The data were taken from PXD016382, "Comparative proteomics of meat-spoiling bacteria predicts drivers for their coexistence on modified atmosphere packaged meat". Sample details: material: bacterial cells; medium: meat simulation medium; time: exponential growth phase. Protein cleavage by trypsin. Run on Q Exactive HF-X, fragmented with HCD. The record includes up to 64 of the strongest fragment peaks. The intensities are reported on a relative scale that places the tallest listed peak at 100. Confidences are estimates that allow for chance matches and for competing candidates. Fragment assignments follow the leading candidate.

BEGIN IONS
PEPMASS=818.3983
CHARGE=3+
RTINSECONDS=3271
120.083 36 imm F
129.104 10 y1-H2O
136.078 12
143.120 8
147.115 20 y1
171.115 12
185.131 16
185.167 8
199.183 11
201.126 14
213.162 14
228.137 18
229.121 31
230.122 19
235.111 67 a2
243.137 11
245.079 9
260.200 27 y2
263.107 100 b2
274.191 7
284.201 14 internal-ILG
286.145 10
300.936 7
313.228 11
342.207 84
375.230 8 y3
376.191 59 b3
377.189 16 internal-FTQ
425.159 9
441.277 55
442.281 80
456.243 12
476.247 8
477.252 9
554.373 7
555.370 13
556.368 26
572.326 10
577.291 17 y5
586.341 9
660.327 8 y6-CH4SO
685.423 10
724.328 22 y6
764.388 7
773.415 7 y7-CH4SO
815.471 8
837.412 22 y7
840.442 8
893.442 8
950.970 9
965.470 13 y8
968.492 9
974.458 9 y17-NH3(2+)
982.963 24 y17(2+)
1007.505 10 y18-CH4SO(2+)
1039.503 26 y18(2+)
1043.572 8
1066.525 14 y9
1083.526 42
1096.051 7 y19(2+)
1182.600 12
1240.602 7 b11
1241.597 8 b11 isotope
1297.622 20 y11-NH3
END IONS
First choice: DFILGPTHEETFTQLM[Oxidation]SDDIK
Probability: 0.99
PTMs: oxidation on M16; Calculated monoisotopic mass: 2452.1468 Da; Intensity explained: 46%; Bonds covered: 12 of 20; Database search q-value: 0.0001; Observed mass: 2452.173 Da; Order taken from the database: D1-F2, G5-T11, S17-D18